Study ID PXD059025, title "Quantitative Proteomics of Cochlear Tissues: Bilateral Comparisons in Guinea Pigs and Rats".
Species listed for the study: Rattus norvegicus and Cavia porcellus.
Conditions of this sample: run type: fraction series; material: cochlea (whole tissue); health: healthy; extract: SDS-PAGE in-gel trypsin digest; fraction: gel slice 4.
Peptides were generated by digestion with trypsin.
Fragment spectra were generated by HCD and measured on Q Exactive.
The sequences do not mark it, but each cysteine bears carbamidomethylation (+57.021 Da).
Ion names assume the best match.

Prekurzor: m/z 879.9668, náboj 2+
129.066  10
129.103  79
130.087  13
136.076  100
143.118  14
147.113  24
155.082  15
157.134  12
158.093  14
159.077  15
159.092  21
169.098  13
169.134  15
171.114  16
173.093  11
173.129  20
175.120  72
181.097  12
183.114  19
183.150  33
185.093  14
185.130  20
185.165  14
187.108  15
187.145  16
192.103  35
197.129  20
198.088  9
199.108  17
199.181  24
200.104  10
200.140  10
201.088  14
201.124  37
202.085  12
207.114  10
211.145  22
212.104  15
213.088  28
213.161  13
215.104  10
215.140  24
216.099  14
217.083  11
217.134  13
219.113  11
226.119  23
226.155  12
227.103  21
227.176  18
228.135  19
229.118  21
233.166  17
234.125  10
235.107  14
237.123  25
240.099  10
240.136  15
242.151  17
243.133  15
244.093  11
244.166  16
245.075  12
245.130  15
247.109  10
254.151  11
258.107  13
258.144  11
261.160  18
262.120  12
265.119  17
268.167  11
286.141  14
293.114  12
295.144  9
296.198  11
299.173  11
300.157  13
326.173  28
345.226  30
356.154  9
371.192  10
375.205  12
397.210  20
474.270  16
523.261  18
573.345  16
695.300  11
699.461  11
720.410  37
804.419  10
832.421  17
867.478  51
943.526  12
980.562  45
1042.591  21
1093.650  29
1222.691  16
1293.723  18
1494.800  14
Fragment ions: 136.076 Imm-Y, 175.120 y1, 867.478 y7, 980.562 y8, 720.410 y6, 345.226 y3, 1093.650 y9, 237.123 a2, 523.261 int. FFVE, 1293.723 y11, 265.119 b2, 1222.691 y10, 474.270 y4, 573.345 y5, 286.141 int. VEG, 216.099 int. TGG, 1494.800 y14, 158.093 y1-NH3, 300.157 int. EGL, 202.085 int. GGS, 247.109 b2-H2O, 198.088 int. TGG-H2O
Proposed peptide: YTGGSAELLFFVEGLR
Match probability: 0.99
Modifications: none
Mass error: +11.5 ppm
Share of listed intensity explained: 31%
Cleavages seen: 11 of 15
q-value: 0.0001
Measured neutral mass: 1757.919 Da
Stretches of unproven order: Y1-T2, G3-S5, G14-L15